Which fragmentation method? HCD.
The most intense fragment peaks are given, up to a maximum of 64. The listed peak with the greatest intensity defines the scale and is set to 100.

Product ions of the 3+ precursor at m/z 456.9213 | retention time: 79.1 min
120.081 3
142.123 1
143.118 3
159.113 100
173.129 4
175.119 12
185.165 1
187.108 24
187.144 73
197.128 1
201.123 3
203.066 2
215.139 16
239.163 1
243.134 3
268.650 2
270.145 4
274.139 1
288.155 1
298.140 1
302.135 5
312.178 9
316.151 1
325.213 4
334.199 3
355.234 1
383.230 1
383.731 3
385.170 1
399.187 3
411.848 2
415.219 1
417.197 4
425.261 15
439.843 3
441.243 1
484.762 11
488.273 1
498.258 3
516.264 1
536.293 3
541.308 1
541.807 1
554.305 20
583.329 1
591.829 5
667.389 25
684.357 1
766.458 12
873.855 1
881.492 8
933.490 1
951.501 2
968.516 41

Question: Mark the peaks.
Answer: 159.11 is a(2), 173.13 is int VT-CO, 175.12 is y(1), 187.11 is b(2), 187.14 is int TI-CO, 197.13 is int TI-H2O, 201.12 is int VT, 203.07 is int SD, 215.14 is int TI, 243.13 is int LE, 268.65 is y(4)-H2O++, 270.15 is b(3)-H2O, 288.16 is b(3), 298.14 is int ISD-H2O, 302.14 is int SDV, 312.18 is y(2), 316.15 is int ISD, 334.20 is y(5)++, 383.23 is b(4)-H2O, 383.73 is y(6)++, 415.22 is int ISDV, 417.20 is int TISD, 425.26 is y(3), 441.24 is y(7)++, 484.76 is y(8)++, 488.27 is b(5), 536.29 is y(4)-H2O, 541.31 is y(9)++, 541.81 is y(9)++ 13C, 554.31 is y(4), 591.83 is y(10)++, 667.39 is y(5), 684.36 is b(7)-H2O, 766.46 is y(6), 881.49 is y(7), 968.52 is y(8)

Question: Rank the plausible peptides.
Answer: SVTISDVLEIHR
Chance of being right: 99%